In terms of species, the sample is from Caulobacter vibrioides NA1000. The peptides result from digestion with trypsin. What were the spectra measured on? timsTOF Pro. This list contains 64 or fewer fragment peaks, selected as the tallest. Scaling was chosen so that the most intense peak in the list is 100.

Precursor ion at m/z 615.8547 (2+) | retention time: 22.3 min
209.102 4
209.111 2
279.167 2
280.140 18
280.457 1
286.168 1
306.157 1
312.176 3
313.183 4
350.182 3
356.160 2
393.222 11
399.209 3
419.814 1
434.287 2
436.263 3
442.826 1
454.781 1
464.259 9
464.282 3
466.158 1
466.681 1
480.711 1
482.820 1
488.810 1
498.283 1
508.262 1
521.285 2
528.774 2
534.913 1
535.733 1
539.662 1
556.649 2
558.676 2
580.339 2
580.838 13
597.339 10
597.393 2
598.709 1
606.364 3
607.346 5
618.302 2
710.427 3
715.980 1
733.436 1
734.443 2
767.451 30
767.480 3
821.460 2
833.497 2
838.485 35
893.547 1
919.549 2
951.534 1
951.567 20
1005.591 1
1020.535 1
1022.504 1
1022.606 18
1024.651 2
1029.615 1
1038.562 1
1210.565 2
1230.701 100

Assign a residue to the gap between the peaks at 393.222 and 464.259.
Observed 71.037, residue mass 71.037, matched to alanine (A).

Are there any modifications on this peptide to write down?
No reportable modification.

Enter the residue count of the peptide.
12 amino acid residues.

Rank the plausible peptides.
#1 AHALAGIVVSHR | firm

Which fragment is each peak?
- 209.102: b2
- 280.140: b3
- 312.176: y2
- 313.183: internal-ALAG
- 393.222: b4
- 399.209: y3
- 436.263: a5
- 464.259: b5
- 498.283: y4
- 521.285: b6
- 580.339: y11 2+
- 597.339: y5
- 607.346: parent-NH3 2+
- 710.427: y6
- 733.436: b8
- 767.451: y7
- 821.460: y8-NH3
- 838.485: y8
- 951.567: y9
- 1005.591: y10-NH3
- 1022.606: y10
- 1230.701: parent

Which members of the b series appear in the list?
b2, b3, b4, b5, b6 and b8.

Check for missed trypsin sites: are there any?
Missed cleavages: none.

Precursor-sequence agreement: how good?
Calculated m/z 615.8569 implies an error of -3.6 ppm.